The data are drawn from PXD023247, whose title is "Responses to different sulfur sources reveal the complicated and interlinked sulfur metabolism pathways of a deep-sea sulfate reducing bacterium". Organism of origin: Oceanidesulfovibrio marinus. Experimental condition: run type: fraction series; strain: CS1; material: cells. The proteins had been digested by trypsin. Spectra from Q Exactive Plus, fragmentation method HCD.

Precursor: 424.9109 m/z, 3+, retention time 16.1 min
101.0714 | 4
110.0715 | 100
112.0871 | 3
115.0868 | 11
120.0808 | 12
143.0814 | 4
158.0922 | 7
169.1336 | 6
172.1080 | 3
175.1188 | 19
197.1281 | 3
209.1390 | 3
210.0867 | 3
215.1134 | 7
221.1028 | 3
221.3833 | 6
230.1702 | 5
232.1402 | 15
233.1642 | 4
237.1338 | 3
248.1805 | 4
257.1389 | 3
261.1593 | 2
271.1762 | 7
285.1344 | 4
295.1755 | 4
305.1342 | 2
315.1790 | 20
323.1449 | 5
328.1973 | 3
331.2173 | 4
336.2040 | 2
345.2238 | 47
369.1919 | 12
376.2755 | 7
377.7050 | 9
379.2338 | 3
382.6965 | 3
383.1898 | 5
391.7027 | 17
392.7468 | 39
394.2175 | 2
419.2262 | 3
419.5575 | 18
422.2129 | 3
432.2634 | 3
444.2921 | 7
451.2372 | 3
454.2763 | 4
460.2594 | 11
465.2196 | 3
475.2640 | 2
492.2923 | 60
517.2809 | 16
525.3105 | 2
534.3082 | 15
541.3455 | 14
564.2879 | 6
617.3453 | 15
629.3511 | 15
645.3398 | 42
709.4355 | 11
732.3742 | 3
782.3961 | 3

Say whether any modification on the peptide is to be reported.
No, none.

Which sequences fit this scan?
* AAGQHVPAPVLGR (99%)

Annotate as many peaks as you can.
y1 at 175.1188; y2 at 232.1402; y3 at 345.2238; y4 at 444.2921; y5 at 541.3455; y5 2+ at 271.1762; y7 at 709.4355; b2 at 143.0814; b5 at 465.2196; b6 at 564.2879; b8 at 732.3742; y1-NH3 at 158.0922; y2-NH3 at 215.1134; y3-NH3 at 328.1973; a2 at 115.0868; a3 at 172.1080; int GQH at 323.1449; int GQHV at 422.2129; immonium Q at 101.0714; immonium H at 110.0715; immonium R-NH3 at 112.0871

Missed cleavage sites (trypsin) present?
The peptide contains none.

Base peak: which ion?
Peak m/z 110.0715 -> immonium H: the immonium ion of histidine.

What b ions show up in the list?
b2, b5, b6 and b8.

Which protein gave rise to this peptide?
C4-type zinc ribbon domain-containing protein (DQK91_07110, A0A6P1ZM74), residues 169 to 181.